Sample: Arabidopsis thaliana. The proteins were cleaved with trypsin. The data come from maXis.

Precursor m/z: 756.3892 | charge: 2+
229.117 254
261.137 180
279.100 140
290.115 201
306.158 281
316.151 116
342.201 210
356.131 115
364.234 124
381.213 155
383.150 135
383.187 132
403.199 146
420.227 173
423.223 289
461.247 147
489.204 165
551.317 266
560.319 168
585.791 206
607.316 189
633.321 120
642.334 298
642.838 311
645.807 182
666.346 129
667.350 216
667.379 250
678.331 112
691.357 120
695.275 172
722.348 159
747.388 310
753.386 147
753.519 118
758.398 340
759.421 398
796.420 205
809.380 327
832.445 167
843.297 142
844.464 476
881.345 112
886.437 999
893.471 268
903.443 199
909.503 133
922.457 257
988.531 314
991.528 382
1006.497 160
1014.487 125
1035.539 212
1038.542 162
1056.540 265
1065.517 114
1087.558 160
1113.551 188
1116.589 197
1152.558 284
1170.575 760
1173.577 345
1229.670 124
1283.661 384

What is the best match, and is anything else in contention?
EVLGGYNIDKFEK (0.99)

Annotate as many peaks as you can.
b2	229.117
b3	342.201
b4-H2O	381.213
y3	423.223
y4	551.317
y10²⁺	585.791
y11²⁺	642.334
y11²⁺ M+1	642.838
y5	666.346
precursor-H2O²⁺	747.388
y7	893.471
y8	1056.540
y9	1113.551
y10-H2O	1152.558
y10	1170.575
y11	1283.661

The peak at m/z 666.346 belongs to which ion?
m/z 666.346, ion y5, the last 5 residues (DKFEK), charge 1+.